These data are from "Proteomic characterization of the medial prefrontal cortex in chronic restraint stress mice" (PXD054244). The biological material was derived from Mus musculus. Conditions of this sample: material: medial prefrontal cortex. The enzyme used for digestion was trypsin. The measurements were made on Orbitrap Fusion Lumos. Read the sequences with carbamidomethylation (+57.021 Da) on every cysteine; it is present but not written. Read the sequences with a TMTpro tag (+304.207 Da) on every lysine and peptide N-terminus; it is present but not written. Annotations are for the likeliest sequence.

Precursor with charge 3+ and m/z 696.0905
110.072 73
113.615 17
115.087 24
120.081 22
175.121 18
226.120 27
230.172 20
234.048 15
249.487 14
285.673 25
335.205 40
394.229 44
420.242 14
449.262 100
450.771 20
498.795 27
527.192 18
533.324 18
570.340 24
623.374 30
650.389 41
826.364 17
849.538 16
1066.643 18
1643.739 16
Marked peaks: b5^2+ (449.262), immonium H (110.072), b3^2+ (335.205), y3 (623.374), b6^2+ (498.795), b2^2+ (285.673), b2 (570.340), y5 (849.538)
Top hit: QHVIDVQILIDGK [0.99]
Mods: only the fixed ones
Formula: C82[13C]14H162N20[15N]4O26
Monoisotopic mass: 2085.2443 Da
Precursor error: +2.6 ppm
Share of listed intensity explained: 48%
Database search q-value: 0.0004
Taxon: Mus musculus